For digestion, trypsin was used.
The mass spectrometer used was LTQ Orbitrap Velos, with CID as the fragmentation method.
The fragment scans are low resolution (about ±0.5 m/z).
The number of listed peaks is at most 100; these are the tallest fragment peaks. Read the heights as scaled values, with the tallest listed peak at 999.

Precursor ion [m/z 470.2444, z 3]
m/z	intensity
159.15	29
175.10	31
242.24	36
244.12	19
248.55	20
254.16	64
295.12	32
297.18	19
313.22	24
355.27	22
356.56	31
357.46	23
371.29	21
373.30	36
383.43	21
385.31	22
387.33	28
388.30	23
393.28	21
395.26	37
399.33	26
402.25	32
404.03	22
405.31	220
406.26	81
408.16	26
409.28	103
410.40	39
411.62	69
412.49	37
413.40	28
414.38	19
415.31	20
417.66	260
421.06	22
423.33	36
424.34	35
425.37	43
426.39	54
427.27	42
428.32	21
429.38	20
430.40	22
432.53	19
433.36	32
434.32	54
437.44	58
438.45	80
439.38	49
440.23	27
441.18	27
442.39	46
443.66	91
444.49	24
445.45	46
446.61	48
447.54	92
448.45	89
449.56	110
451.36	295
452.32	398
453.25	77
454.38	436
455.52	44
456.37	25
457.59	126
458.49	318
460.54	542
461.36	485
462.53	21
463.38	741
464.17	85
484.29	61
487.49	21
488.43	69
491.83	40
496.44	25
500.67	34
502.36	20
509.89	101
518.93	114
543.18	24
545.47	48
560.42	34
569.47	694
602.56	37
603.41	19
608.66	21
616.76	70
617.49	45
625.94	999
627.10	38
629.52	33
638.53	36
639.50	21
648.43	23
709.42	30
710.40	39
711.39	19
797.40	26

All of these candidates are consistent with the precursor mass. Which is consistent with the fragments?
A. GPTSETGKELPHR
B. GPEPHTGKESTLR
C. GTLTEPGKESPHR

Choice C (GTLTEPGKESPHR).

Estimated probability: 99%
Peak annotations: 159.15 is b2, 175.10 is y1, 373.30 is b4, 409.28 is y3, 410.40 is y3 isotope, 417.66 is y11+++, 451.36 is y12+++, 454.38 is y8++, 457.59 is b9++, 509.89 is y9-H2O++, 518.93 is y9++, 569.47 is y10++, 625.94 is y11++